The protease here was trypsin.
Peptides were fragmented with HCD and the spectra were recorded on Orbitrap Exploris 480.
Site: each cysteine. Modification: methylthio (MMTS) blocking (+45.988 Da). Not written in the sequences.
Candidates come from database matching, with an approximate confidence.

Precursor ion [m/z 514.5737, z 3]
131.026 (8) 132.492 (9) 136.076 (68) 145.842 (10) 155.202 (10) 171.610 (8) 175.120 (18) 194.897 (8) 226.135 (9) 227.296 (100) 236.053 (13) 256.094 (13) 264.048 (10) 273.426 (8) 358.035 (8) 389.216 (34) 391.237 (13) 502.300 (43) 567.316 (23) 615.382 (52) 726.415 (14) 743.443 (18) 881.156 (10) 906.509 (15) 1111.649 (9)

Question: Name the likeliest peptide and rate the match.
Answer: NCGESVYQLIVDR (confident, 99%)

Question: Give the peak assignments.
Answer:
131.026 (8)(?) 132.492 (9)(?) 136.076 (68)(imm Y) 145.842 (10)(?) 155.202 (10)(?) 171.610 (8)(?) 175.120 (18)(y1+) 194.897 (8)(?) 226.135 (9)(?) 227.296 (100)(?) 236.053 (13)(a2+) 256.094 (13)(?) 264.048 (10)(b2+) 273.426 (8)(?) 358.035 (8)(?) 389.216 (34)(y3+) 391.237 (13)(?) 502.300 (43)(y4+) 567.316 (23)(?) 615.382 (52)(y5+) 726.415 (14)(y6-NH3+) 743.443 (18)(y6+) 881.156 (10)(?) 906.509 (15)(y7+) 1111.649 (9)(?)

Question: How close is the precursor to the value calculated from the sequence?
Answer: Computed m/z 514.5744, giving -1.4 ppm error.

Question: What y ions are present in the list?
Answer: y1, y3, y4, y5, y6 and y7.

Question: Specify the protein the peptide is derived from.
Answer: TOM1-like protein 3 (TOL3, Q9LPL6), residues 71 to 83; number of other genes with the same peptide: 1.